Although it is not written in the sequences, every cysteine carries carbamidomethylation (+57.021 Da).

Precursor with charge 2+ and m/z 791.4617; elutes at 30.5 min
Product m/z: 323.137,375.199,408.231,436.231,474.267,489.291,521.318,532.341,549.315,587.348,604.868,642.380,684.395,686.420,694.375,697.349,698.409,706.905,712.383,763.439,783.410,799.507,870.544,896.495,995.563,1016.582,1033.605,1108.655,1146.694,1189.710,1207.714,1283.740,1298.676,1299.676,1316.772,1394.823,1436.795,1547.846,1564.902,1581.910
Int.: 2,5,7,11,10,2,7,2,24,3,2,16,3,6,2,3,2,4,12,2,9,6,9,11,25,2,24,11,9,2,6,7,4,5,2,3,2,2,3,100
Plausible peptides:
1. GLQHLYALVLVNNK (confidence 99%)
Theoretical neutral mass: 1580.9039 Da
Backbone bonds with an ion: 9 of 13
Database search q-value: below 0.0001
Protein's organism: Homo sapiens
Measured neutral mass: 1580.909 Da
Order not fixed by the main ion series: G1-Q3, N12-K14
Peaks accounted for: 375.199 [y3], 474.267 [y4], 587.348 [y5], 686.420 [y6], 799.507 [y7], 870.544 [y8], 1033.605 [y9], 1146.694 [y10], 1283.740 [y11], 642.380 [y11²⁺], 436.231 [b4], 549.315 [b5], 712.383 [b6], 783.410 [b7], 896.495 [b8], 995.563 [b9], 1108.655 [b10], 1207.714 [b11], 1016.582 [y9-NH3], 694.375 [b6-H2O], 489.291 [b9-H2O²⁺], 1189.710 [b11-H2O], 521.318 [a5], 1581.910 [p]

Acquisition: The sample analysed here came from Homo sapiens. Cleaved with trypsin. MS/MS acquired on maXis.